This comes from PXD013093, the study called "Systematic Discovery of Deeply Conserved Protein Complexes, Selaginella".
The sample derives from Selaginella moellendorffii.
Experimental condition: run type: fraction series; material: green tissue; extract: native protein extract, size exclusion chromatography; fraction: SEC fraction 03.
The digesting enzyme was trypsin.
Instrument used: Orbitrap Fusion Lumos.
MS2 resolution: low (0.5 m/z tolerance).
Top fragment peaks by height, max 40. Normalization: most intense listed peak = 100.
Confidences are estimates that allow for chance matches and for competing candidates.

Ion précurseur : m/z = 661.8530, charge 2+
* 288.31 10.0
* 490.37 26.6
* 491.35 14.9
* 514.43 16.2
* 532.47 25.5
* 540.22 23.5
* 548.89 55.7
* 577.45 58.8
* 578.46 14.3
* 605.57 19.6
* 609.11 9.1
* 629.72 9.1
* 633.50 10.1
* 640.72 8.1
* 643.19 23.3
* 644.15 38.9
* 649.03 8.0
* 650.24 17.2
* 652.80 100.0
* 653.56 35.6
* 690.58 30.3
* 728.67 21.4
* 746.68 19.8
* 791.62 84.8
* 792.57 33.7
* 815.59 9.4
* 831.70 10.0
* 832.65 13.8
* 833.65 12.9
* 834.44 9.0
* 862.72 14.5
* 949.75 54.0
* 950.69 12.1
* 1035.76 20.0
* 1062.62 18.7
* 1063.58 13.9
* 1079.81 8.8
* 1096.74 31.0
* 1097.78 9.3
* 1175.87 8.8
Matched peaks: y2 +LR 288.31, y4 +SD 490.37, y5 +S 577.45, y6 +L 690.58, y7 +T 791.62, y8 +A 862.72, y9 +S 949.75, y10 +M(+15.99) 1096.74, y10 2+ 548.89, b5 532.47, b6 +T 633.50, b7 +L 746.68, b8 +S 833.65, b10 +SD 1035.76, b5-H2O 514.43, b7-H2O 728.67, b8-H2O 815.59, y11 2+ or a6 605.57, parent-H2O 2+ 652.80, y5 isotope 578.46, y7 isotope 792.57, y9 isotope 950.69, y10 isotope 1097.78
Match: ILM(+15.99)SATLSSDLR (confidence 0.99)
Elemental formula: C55H99N15O20S
Precursor mass error: +0.2 ppm
Bond coverage: 8 of 11
Source protein: KOW domain-containing protein (SELMODRAFT_227399, D8QWN3)
Protein positions: 28-39
Species: Selaginella moellendorffii
Neutral mass: 1321.691 Da
Stretches of unproven order: S9-D10, L11-R12